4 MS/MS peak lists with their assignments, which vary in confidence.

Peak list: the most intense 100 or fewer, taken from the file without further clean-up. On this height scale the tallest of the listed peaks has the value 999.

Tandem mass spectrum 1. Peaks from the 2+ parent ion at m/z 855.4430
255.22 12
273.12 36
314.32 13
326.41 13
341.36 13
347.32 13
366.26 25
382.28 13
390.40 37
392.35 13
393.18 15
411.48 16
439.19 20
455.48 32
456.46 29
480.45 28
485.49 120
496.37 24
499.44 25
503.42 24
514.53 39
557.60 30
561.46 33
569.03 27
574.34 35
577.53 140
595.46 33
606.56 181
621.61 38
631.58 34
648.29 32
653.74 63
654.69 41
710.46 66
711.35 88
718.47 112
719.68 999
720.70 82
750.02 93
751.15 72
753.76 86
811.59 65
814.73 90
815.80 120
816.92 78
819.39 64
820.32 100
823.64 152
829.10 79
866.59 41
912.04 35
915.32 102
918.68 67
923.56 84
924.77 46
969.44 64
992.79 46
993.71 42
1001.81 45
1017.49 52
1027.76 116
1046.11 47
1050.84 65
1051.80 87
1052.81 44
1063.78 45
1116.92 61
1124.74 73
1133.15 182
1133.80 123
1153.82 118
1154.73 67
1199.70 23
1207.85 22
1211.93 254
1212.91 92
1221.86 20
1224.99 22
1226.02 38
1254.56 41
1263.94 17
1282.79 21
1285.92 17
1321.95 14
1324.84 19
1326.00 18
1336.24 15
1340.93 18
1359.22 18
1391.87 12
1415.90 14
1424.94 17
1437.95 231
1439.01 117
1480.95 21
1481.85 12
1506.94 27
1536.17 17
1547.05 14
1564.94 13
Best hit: [Carbamidomethyl]-SQPEPSPVLSQLSQR
Estimated confidence: more likely than not
Peak annotations: 390.40 is y3 | 503.42 is y4 | 631.58 is y5 | 718.47 is y6 | 1027.76 is y9 | 514.53 is y9^2+ | 1211.93 is y11 | 606.56 is y11^2+ | 1437.95 is y13 | 719.68 is y13^2+ | 273.12 is b2 | 499.44 is b4 | 992.79 is b9 | 1207.85 is b11 | 485.49 is y4-H2O | 814.73 is y7-NH3 | 1212.91 is y11 iso1 | 1439.01 is y13 iso1

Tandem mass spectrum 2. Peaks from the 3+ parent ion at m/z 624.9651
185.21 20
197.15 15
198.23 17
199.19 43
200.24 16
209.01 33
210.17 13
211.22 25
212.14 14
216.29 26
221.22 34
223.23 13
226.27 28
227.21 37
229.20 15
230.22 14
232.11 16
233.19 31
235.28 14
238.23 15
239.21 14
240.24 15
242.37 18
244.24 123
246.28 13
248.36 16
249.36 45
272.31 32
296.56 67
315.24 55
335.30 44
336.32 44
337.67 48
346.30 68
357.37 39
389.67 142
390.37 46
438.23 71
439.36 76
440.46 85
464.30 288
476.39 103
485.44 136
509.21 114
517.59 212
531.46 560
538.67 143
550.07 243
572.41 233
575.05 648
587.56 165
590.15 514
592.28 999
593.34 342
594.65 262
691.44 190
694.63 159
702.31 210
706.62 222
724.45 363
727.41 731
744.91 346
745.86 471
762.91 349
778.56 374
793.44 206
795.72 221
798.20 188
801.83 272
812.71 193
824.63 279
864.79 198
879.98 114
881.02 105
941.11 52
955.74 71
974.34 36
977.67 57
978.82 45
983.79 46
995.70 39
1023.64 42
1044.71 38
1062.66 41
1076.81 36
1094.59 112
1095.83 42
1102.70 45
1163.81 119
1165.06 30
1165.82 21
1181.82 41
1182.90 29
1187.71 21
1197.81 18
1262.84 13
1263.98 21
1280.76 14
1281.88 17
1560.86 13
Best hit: FTSGAFLSPSVSVQEC[Carbamidomethyl]R via the M+1 peak
Estimated confidence: about even
Peak annotations: 335.30 is y2 | 592.28 is y4 | 691.44 is y5 | 346.30 is y5^2+ | 778.56 is y6 | 389.67 is y6^2+ | 439.36 is y7^2+ | 531.46 is y9^2+ | 575.05 is y10^2+ | 812.71 is y15^2+ | 724.45 is b7 | 995.70 is b10 | 1094.59 is b11 | 1280.76 is b13 | 793.44 is b8-H2O | 221.22 is a2 | 464.30 is y3 or b5 | 593.34 is y4 iso1

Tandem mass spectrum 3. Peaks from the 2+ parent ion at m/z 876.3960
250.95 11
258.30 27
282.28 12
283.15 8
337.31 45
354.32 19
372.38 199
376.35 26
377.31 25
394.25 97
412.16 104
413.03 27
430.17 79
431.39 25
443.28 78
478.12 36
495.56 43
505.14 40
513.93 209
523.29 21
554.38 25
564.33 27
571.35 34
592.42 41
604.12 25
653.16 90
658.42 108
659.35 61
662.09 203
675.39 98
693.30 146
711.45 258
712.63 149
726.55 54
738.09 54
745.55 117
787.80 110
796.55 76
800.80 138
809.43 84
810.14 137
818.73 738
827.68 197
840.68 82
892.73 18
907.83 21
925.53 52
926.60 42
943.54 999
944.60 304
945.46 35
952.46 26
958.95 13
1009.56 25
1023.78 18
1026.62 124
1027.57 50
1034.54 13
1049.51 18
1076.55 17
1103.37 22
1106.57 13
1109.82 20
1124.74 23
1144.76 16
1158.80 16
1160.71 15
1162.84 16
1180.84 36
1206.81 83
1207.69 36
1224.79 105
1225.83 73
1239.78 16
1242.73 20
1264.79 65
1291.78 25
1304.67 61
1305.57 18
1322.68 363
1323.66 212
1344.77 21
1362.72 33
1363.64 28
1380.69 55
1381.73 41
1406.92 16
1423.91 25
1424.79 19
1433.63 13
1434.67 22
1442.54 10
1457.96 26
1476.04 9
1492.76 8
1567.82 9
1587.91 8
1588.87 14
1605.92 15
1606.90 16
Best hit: SPGSTPTT[Phospho]PTSSQAPQK
Estimated confidence: highly likely
Theoretical neutral mass: 1750.7775 Da | Bond coverage: 7 of 16 | Taxon: Homo sapiens
Peak annotations: 372.38 is y3 | 443.28 is y4 | 571.35 is y5 | 658.42 is y6 | 745.55 is y7 | 943.54 is y9 | 1322.68 is y12 | 662.09 is y12^2+ | 430.17 is b5 | 809.43 is b8 | 1380.69 is b14 | 258.30 is y2-NH3 | 554.38 is y5-NH3 | 925.53 is y9-H2O | 1026.62 is y10-H3PO4 | 513.93 is y10-H3PO4^2+ | 564.33 is y11-H3PO4^2+ | 1224.79 is y12-H3PO4 | 1304.67 is y12-H2O | 653.16 is y12-H2O^2+ | 412.16 is b5-H2O | 711.45 is b8-H3PO4 | 1076.55 is b11-H2O | 1362.72 is b14-H2O | 827.68 is precursor-H3PO4^2+ | 413.03 is b5-H2O iso1 | 659.35 is y6 iso1 | 712.63 is b8-H3PO4 iso1 | 944.60 is y9 iso1 | 1027.57 is y10-H3PO4 iso1 | 1225.83 is y12-H3PO4 iso1 | 1323.66 is y12 iso1 | 1381.73 is b14 iso1

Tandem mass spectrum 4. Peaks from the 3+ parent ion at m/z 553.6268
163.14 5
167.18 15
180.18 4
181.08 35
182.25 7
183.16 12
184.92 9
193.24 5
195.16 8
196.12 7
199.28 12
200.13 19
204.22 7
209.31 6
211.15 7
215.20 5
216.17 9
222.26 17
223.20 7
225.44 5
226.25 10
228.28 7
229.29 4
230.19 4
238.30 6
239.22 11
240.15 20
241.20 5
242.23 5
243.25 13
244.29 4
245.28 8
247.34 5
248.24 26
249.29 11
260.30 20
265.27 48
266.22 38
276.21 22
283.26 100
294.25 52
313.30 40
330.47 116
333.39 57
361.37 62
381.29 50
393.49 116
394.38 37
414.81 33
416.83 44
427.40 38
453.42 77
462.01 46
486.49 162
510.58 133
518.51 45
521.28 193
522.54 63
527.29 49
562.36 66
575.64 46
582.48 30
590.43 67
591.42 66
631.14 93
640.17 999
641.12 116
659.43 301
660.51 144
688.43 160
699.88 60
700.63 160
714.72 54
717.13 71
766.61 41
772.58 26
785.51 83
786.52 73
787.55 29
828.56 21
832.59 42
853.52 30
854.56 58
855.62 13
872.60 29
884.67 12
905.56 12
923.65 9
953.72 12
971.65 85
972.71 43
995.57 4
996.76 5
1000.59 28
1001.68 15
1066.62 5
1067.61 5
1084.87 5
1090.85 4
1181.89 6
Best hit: KAT[Phospho]PPIPSKPPGGFGK
Estimated confidence: almost certain
Theoretical neutral mass: 1657.8593 Da | Bond coverage: 6 of 15 | Taxon: Homo sapiens
Peak annotations: 562.36 is y6 | 659.43 is y7 | 330.47 is y7^2+ | 971.65 is y10 | 486.49 is y10^2+ | 640.17 is y13^2+ | 381.29 is b3 | 688.43 is b6 | 785.51 is b7 | 393.49 is b7^2+ | 872.60 is b8 | 1000.59 is b9 | 631.14 is y13-H2O^2+ | 717.13 is y15-H3PO4^2+ | 283.26 is b3-H3PO4 | 590.43 is b6-H3PO4 | 854.56 is b8-H2O | 521.28 is precursor-H3PO4^3+ | 660.51 is y7 iso1 | 855.62 is b8-H2O iso1 | 972.71 is y10 iso1 | 1001.68 is b9 iso1

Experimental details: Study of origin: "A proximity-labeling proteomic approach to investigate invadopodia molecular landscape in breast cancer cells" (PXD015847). Material from Homo sapiens was analysed. Proteolytic enzyme: trypsin. The peptides were measured on LTQ Orbitrap Velos. MS2 resolution: low (0.5 m/z tolerance).